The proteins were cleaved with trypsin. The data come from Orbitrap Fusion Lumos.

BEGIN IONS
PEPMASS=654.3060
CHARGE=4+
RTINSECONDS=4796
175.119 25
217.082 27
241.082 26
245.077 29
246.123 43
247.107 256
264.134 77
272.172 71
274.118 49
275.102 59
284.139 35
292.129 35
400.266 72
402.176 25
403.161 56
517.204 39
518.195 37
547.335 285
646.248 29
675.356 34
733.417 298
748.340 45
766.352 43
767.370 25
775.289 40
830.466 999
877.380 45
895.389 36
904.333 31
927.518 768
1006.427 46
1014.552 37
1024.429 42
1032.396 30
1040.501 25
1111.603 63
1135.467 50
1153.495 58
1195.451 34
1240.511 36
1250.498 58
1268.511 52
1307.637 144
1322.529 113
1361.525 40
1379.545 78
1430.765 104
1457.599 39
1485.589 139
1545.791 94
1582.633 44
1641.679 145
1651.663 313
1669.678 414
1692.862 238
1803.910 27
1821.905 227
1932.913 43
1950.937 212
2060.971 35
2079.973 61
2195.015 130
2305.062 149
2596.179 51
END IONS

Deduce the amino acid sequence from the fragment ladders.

The 4+ precursor at m/z 654.3060 corresponds to a neutral mass of 2613.195 Da.

The y ladder begins at 19.018 (water plus a proton) and is read from the C-terminus:
y1 175.119: +156.101 = R
y2 272.172: +97.053 = P
y3 400.266: +128.094 = K
y4 547.335: +147.069 = F
y5 733.417: +186.082 = W
y6 830.466: +97.049 = P
y7 927.518: +97.052 = P
y8 1014.552: +87.034 = S
y9 1111.603: +97.051 = P
y11 1430.765: +319.162 = a mass that would fit R + Y
y12 1545.791: +115.026 = D
y13 1692.862: +147.071 = F
y14 1821.905: +129.043 = E
y15 1950.937: +129.032 = E
y16 2079.973: +129.036 = E
y17 2195.015: +115.042 = D
From: last y ion; to: whole peptide (MH+); difference: 419.19 = a gap of unknown composition

So far the sequence reads [419.19 Da]DEEEFD[319.162 Da]PSPPWFKPR, with masses in place of the unread parts.

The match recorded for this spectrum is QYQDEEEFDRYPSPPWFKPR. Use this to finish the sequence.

QYQ accounts for the 419.19 gap (calc. 419.180).
RY accounts for the 319.162 gap (calc. 319.164).
The whole peptide comes to 2613.192 Da, against 2613.195 measured.

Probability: 0.99
Interpreted peaks:
175.119  y1
217.082  DE-CO internal
245.077  DE internal
264.134  a2
272.172  y2
274.118  b2-H2O
275.102  b2-NH3
284.139  PW internal
292.129  b2
400.266  y3
402.176  b3-H2O
403.161  b3-NH3
517.204  b4-H2O
547.335  y4
646.248  b5-H2O
733.417  y5
775.289  b6-H2O
830.466  y6
904.333  b7-H2O
927.518  y7
1014.552  y8
1040.501  y16^2
1111.603  y9
1322.529  b10-H2O
1430.765  y11
1485.589  b11-H2O
1545.791  y12
1582.633  b12-H2O
1669.678  b13-H2O
1692.862  y13
1821.905  y14
1950.937  y15
2079.973  y16
2195.015  y17
2305.062  y18-H2O